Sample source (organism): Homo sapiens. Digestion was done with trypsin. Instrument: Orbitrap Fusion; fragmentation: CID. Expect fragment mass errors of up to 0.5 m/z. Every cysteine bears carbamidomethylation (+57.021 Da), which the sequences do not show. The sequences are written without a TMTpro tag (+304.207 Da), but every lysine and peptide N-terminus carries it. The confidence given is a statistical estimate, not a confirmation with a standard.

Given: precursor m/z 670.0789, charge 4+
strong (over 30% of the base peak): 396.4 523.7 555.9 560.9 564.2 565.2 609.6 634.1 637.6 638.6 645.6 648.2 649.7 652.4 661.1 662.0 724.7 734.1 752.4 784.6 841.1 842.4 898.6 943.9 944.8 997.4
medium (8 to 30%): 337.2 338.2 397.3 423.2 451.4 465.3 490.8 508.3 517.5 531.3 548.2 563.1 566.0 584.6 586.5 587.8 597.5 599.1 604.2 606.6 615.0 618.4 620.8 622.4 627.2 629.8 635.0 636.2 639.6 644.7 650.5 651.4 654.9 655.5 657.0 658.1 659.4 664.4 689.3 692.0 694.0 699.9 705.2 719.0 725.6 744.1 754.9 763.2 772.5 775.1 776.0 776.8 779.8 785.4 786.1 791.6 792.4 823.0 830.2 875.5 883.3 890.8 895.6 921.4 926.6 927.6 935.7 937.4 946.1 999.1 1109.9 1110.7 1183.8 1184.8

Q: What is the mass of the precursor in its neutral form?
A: 2676.286 Da = 4 × (m/z − 1.00728).

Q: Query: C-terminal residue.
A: The residue is lysine (K).

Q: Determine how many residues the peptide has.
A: It contains 18 residues.

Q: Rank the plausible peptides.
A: CTADMNITAEHSNHPENK
Est. probability: 99%
Alternative assignments: nothing close

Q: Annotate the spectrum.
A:
451.4  y1
791.6  y4
396.4  y4^2
634.1  y8^2
734.1  y10^2
784.6  y11^2
841.1  y12^2
465.3  b1
752.4  b4
883.3  b5
997.4  b6
775.1  b11^2
875.5  b13^2
943.9  b14^2

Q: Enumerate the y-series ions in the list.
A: y1, y4, y8, y10, y11 and y12.

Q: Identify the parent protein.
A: Receptor-type tyrosine-protein phosphatase gamma (PTPRG, P23470), residues 858 to 875.

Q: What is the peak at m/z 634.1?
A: Peak m/z 634.1 -> y8^2: the last 8 residues (HSNHPENK), charge 2+.